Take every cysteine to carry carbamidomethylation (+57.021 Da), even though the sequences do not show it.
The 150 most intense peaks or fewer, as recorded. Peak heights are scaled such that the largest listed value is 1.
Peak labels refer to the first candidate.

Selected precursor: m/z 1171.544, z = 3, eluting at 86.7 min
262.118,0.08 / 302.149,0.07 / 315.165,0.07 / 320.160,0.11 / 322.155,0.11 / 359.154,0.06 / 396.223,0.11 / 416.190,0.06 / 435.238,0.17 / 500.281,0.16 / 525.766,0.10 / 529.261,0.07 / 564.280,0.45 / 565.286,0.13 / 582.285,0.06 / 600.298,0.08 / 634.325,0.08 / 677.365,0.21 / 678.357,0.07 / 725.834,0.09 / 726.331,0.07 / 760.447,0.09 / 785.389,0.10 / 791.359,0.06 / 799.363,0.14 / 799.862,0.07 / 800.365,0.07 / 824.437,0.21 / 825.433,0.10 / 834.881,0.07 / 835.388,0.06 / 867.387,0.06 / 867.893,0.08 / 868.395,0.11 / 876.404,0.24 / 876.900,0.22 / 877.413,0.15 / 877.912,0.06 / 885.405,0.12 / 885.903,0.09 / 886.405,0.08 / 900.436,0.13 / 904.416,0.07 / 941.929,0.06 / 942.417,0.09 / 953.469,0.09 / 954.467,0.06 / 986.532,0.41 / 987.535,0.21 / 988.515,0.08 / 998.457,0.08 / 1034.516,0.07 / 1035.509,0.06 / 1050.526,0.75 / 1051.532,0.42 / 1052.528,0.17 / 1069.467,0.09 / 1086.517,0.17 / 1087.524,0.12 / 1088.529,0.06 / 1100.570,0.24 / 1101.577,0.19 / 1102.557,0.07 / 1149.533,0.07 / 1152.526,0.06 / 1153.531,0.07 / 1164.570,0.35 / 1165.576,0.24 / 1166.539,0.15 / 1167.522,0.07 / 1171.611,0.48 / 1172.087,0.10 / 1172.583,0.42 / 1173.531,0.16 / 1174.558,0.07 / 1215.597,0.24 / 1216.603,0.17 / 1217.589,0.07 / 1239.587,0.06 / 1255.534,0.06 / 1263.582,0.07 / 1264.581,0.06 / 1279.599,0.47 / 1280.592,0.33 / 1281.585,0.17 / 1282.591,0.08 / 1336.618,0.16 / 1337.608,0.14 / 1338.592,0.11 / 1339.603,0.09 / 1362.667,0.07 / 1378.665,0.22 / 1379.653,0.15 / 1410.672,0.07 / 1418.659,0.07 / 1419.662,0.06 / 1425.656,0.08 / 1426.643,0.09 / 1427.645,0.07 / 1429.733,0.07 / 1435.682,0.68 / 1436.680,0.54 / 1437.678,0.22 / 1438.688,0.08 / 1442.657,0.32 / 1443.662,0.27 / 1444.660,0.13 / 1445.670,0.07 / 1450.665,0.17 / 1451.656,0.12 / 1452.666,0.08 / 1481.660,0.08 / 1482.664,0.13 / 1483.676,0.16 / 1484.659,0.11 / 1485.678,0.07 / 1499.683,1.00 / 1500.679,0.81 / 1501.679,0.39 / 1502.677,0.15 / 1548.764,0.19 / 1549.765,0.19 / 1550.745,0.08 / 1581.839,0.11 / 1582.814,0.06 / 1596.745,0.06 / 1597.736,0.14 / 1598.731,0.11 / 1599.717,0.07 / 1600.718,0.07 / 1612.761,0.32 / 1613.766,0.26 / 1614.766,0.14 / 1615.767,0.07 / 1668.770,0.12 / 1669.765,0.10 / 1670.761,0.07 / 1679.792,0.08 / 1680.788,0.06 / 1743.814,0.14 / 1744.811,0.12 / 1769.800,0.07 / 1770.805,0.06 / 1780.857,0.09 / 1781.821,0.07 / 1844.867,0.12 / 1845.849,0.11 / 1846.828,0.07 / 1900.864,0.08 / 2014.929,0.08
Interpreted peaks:
322.155	y2+ +M[Oxidation]R
435.238	y3+ +L
564.280	y4+ +E
677.365	y5+ +I
824.437	y6+ +F
953.469	y7+ +E
1050.526	y8+ +P
525.766	y8++
1164.570	y9+ +N
1279.599	y10+ +D
1442.657	y11+ +Y
1499.683	y12+ +G
1612.761	y13+ +L
1743.814	y14+ +M
1844.867	y15+ +T
315.165	b4+
529.261	b6+ +VD
600.298	b7+ +A
900.436	b10+ +GKD
1086.517	b11+ +W
1173.531	b12+ +S
1336.618	b13+ +Y
1450.665	b14+ +N
725.834	b14++
1597.736	b15+ +F
799.363	b15++
1668.770	b16+ +A
834.881	b16++
1769.800	b17+ +T
885.405	b17++
1900.864	b18+ +M
500.281	y4-CH4SO+
986.532	y8-CH4SO+
1100.570	y9-CH4SO+
1215.597	y10-CH4SO+
1378.665	y11-CH4SO+
1425.656	y11-NH3+
1435.682	y12-CH4SO+
1481.660	y12-H2O+
1482.664	y12-NH3+
1548.764	y13-CH4SO+
1780.857	y15-CH4SO+
1483.676	y25-H2O++
396.223	b5-H2O+
582.285	b7-H2O+
876.404	b17-H2O++
941.929	b18-H2O++
942.417	b18-NH3++
998.457	b19-H2O++
262.118	internal NF
302.149	internal FAT-H2O
320.160	internal FAT
359.154	internal GSVD
565.286	y4+ iso1
726.331	b14++ iso1
799.862	b15++ iso1
800.365	b15++ iso2
825.433	y6+ iso1
835.388	b16++ iso1
876.900	b17-H2O++ iso1
885.903	b17++ iso1
886.405	b17++ iso2
954.467	y7+ iso1
987.535	y8-CH4SO+ iso1
1051.532	y8+ iso1
1052.528	y8+ iso2
1087.524	b11+ iso1
1088.529	b11+ iso2
1101.577	y9-CH4SO+ iso1
1165.576	y9+ iso1
1216.603	y10-CH4SO+ iso1
1280.592	y10+ iso1
1281.585	y10+ iso2
1282.591	y10+ iso3
1436.680	y12-CH4SO+ iso1
1437.678	y12-CH4SO+ iso2
1438.688	y12-CH4SO+ iso3
1443.662	y11+ iso1
1444.660	y11+ iso2
1445.670	y11+ iso3
1451.656	b14+ iso1
1452.666	b14+ iso2
1500.679	y12+ iso1
1501.679	y12+ iso2
1502.677	y12+ iso3
1549.765	y13-CH4SO+ iso1
1598.731	b15+ iso1
1613.766	y13+ iso1
1614.766	y13+ iso2
1615.767	y13+ iso3
1669.765	b16+ iso1
1670.761	b16+ iso2
1744.811	y14+ iso1
1770.805	b17+ iso1
Peptide: GIGSVDAGKDWSYNFATMLGYDNPEFIELM[Oxidation]R (99%)
Chemical formula: C157H230N38O50S2; Explained intensity: 77%; Bonds covered: 23 of 30; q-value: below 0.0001; Residues the ladder does not order: G1-S4, V5-D6, G8-D10, M30-R31

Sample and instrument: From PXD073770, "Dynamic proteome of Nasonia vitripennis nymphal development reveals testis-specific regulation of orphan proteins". Sampled organism(s): Nasonia vitripennis. Enzyme: trypsin. Acquisition was done on Q Exactive HF.